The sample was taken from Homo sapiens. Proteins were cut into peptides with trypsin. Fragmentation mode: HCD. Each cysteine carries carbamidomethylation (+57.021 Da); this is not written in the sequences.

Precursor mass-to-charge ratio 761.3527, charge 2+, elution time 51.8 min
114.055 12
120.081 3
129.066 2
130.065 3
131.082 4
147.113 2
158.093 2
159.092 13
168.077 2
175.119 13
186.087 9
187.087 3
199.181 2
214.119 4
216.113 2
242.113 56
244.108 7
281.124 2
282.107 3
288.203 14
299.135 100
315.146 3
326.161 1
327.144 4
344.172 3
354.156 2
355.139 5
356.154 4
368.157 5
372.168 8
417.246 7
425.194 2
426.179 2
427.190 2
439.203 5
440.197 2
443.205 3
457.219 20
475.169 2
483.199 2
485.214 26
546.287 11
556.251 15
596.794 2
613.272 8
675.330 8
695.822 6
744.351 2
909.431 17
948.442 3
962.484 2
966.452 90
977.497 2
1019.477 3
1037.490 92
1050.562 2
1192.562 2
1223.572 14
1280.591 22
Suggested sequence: [Acetyl]-AQGWAGFSEEELR
Conf.: very high
Competing matches: none
Modifications: acetylation on the N-terminus; Theoretical neutral mass: 1520.6896 Da; Matched intensity: 90%; Bonds covered: 11 of 12; From protein: RAB6-interacting golgin (GORAB, Q5T7V8); Protein positions: 2-14
Fragment matches:
114.06	b(1)
120.08	imm. F
129.07	int(AG)
158.09	y(1)-NH3
159.09	imm. W
175.12	y(1)
186.09	int(QG)
214.12	a(2)
216.11	int(GW-CO)
242.11	b(2)
244.11	int(GW)
281.12	b(3)-H2O
282.11	b(3)-NH3
288.20	y(2)
299.14	b(3)
315.15	int(GWA)
372.17	int(QGW)
417.25	y(3)
443.21	int(QGWA)
457.22	a(4)
475.17	int(SEEE)
485.21	b(4)
546.29	y(4)
556.25	b(5)
613.27	b(6)
675.33	y(5)
695.82	y(12)-H2O(2+)
744.35	y(6)-H2O
909.43	y(7)
948.44	y(8)-H2O
966.45	y(8)
1019.48	y(9)-H2O
1037.49	y(9)
1223.57	y(10)
1280.59	y(11)